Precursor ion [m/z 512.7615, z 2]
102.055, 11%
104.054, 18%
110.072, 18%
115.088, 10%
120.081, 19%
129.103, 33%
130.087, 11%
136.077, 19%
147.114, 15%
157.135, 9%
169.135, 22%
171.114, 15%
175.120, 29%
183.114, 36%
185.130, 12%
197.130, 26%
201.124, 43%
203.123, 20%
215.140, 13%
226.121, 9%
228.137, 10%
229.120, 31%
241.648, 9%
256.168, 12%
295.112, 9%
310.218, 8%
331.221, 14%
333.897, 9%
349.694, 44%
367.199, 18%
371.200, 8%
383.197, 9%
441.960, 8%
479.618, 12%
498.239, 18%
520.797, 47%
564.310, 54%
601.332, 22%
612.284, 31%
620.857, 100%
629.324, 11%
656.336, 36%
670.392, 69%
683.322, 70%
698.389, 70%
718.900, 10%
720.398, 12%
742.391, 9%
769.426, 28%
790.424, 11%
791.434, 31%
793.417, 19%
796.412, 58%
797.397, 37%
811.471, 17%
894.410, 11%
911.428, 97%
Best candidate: LDLANMGYK 99%
Calculated monoisotopic mass: 1023.5059 Da | Mass error: +2.5 ppm | Explained intensity: 32% | Cleavages seen: 7 of 8 | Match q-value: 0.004 | Precursor neutral mass: 1023.508 Da | Specificity: one end was not made by the enzyme | Stretches of unproven order: G7-Y8
Assignments: y(8) (911.428); y(6) (683.322); y(7) (796.412); a(2) (201.124); y(1)-H2O (129.103); b(2) (229.120); y(5) (612.284); imm(Y) (136.077); y(4) (498.239); y(3) (367.199); imm(M) (104.054); y(1) (147.114); y(8)-NH3 (894.410); y(1)-NH3 (130.087)

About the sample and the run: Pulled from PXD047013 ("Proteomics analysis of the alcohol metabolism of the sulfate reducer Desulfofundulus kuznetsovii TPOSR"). The sample was obtained from Desulfofundulus sp. TPOSR. The sample: strain: TPOSR (DSM 110707); genome: GCF_011393055.1; material: cells; treatment: lactate (20 mM) as electron donor; time: mid-exponential phase. enzyme=trypsin. Mass spectrometer Orbitrap Exploris 480, fragmentation HCD.